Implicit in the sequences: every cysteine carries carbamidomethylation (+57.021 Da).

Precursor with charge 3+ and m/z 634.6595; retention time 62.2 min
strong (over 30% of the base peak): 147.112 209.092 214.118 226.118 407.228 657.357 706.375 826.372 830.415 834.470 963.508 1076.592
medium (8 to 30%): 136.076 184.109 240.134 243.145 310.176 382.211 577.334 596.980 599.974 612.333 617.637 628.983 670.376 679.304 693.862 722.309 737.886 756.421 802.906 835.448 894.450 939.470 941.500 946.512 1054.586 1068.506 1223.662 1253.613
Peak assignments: {"830.415": "y14++", "407.228": "y3", "147.112": "y1", "834.470": "y7", "226.118": "b2-NH3", "826.372": "b7", "706.375": "y6", "963.508": "y8", "1076.592": "y9", "679.304": "b6", "577.334": "y5", "628.983": "precursor-NH3+++", "1223.662": "y10", "136.076": "imm. Y", "310.176": "y2", "243.145": "b2", "1068.506": "b9", "612.333": "y10++", "693.862": "y11++"}
Candidate: NKGESYFIEKEGLPYK, probability 99%
Theoretical neutral mass: 1900.9571 Da | Mass error: -0.2 ppm | Matched intensity: 59% | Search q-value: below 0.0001 | Protein: Glycosyltransferase (BATR1942_14760, A0ABM5M178) | Residues: 363-378 | Order taken from the database: N1-K2, G3-S5, G12-L13

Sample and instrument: Source organism: Bacillus atrophaeus ATCC 9372. Experimental condition: strain: ATCC 9372; material: spores; extract: SDS-PAGE single band, trypsin digest. Enzyme: trypsin. Tandem mass spectra were obtained on Q Exactive HF.